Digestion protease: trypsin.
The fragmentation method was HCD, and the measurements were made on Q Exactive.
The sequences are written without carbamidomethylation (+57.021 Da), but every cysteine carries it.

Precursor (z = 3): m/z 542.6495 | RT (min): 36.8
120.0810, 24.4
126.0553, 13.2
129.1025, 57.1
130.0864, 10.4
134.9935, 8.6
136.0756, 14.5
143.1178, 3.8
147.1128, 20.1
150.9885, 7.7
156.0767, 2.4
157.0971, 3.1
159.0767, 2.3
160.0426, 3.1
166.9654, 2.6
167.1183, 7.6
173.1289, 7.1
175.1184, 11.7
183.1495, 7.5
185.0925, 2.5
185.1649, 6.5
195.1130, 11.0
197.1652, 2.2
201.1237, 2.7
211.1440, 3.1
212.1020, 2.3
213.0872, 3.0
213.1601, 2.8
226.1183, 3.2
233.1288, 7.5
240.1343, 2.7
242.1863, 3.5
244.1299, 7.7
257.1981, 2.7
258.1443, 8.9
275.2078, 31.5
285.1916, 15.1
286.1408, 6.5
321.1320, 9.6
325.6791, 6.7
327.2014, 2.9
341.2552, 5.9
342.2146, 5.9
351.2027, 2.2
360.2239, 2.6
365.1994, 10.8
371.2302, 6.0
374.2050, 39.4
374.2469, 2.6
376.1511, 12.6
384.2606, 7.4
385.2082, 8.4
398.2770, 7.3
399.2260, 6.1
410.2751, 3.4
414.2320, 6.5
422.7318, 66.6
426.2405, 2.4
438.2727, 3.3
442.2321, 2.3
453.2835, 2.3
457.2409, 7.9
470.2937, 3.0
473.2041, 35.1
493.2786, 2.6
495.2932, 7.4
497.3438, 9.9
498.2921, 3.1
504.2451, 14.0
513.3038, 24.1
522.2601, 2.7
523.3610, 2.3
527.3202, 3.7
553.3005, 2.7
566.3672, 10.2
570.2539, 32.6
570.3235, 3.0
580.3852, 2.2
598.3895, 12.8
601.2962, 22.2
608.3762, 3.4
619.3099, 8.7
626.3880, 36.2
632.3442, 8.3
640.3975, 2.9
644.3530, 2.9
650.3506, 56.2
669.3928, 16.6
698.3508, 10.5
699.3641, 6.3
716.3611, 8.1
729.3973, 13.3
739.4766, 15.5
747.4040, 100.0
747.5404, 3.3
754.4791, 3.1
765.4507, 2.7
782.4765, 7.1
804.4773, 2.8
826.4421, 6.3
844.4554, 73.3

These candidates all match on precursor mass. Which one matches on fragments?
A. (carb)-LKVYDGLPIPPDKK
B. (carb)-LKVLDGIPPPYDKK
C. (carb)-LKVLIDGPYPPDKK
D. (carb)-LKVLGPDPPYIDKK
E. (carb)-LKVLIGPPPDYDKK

B, namely (carb)-LKVLDGIPPPYDKK. Compare the matched b and y ions: 6 for A, 15 for B, 12 for C, 6 for D and 7 for E.

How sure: 90%
Ions assigned: 129.1025 is a1, 130.0864 is y1-NH3, 136.0756 is immonium Y, 147.1128 is y1, 157.0971 is b1, 167.1183 is internal PP-CO, 183.1495 is internal IP-CO, 185.1649 is internal VL-CO, 195.1130 is internal PP, 211.1440 is internal IP, 213.1601 is internal VL, 244.1299 is internal DK, 257.1981 is a2, 275.2078 is y2, 285.1916 is b2, 286.1408 is internal LDG, 325.6791 is y5++, 341.2552 is internal KVL, 365.1994 is y6-H2O++, 374.2050 is y6++, 376.1511 is internal PYD, 384.2606 is b3, 385.2082 is internal VLDG, 399.2260 is internal LDGI, 422.7318 is y7++, 473.2041 is internal PPYD, 497.3438 is b4, 504.2451 is internal PYDK, 553.3005 is y4, 570.2539 is internal PPPYD, 601.2962 is internal PPYDK, 632.3442 is y5-H2O, 650.3506 is y5, 669.3928 is b6, 698.3508 is internal PPPYDK, 729.3973 is y6-H2O, 747.4040 is y6, 754.4791 is a7, 765.4507 is b7-NH3, 782.4765 is b7, 826.4421 is y7-H2O, 844.4554 is y7